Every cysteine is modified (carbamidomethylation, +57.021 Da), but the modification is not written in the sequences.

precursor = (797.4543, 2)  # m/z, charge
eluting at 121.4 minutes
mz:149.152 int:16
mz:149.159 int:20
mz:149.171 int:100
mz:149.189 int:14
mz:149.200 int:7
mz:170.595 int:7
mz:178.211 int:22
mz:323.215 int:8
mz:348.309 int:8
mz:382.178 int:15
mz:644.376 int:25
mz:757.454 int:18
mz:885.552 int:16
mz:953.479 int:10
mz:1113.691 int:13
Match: SFFVDLKLPSSVVR
Certainty: 90%
PTMs: none | Formula: C75H120N18O20 | Calculated mass: 1592.8926 Da | Matched intensity: 25% | Bond coverage: 4 of 13 | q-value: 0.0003 | Observed mass: 1592.894 Da
What each peak is:
mz:149.152 int:16 (?)
mz:149.159 int:20 (?)
mz:149.171 int:100 (?)
mz:149.189 int:14 (?)
mz:149.200 int:7 (?)
mz:170.595 int:7 (?)
mz:178.211 int:22 (?)
mz:323.215 int:8 (?)
mz:348.309 int:8 (?)
mz:382.178 int:15 (b3)
mz:644.376 int:25 (y6)
mz:757.454 int:18 (y7)
mz:885.552 int:16 (y8)
mz:953.479 int:10 (?)
mz:1113.691 int:13 (?)

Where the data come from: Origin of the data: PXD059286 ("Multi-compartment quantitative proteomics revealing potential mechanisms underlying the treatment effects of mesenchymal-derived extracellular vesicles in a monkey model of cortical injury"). The sample originates from Macaca mulatta. Sample conditions: material: depleted plasma; health: cortical injury of primary motor cortex; time: 14 days after injury (before second infusion). Digestion protease: trypsin. The spectra come from Orbitrap Fusion Lumos, and fragmentation was by HCD.